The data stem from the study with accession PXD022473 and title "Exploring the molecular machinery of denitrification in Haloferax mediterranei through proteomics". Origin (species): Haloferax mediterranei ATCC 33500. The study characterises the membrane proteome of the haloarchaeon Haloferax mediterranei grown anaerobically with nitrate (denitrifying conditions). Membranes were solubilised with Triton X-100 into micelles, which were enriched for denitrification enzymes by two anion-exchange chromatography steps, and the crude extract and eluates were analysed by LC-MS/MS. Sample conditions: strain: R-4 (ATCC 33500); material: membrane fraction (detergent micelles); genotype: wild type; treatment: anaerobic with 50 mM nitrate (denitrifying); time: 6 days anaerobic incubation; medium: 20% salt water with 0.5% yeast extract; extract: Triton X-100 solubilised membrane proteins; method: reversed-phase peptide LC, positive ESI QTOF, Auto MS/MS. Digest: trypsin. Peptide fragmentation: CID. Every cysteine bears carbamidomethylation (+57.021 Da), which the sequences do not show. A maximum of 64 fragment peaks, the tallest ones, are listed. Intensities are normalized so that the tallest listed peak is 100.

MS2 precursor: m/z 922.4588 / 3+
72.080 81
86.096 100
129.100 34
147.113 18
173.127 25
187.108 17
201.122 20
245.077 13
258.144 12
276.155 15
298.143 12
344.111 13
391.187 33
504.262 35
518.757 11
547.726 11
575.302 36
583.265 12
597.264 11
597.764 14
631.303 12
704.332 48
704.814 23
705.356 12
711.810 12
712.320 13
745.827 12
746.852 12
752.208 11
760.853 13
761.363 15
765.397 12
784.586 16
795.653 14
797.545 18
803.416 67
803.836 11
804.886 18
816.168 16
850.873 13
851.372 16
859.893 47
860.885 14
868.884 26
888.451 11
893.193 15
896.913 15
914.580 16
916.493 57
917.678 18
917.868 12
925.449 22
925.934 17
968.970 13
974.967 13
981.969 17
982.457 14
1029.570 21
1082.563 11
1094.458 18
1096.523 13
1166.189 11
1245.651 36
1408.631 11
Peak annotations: 72.080 is Imm-V; 86.096 is Imm-L/I; 129.100 is y1-H2O; 147.113 is y1; 173.127 is internal-IS-CO; 201.122 is internal-IS; 245.077 is internal-ED; 258.144 is y2-H2O; 276.155 is y2; 391.187 is y3; 504.262 is y4; 547.726 is b10++; 575.302 is y5; 597.264 is b11++; 597.764 is b11++ isotope; 704.332 is y6; 760.853 is b14++; 803.416 is y7; 859.893 is b16-H2O++; 868.884 is b16++; 916.493 is y8; 925.449 is b17++; 981.969 is b18++; 1029.570 is y9; 1094.458 is b10; 1245.651 is y11
What it could be:
1) KTGGYEDDLDVVDISELIVEALDEK	90%
Mods: none
Elemental formula: C120H193N27O47
Taxon: Haloferax mediterranei
Neutral mass: 2764.355 Da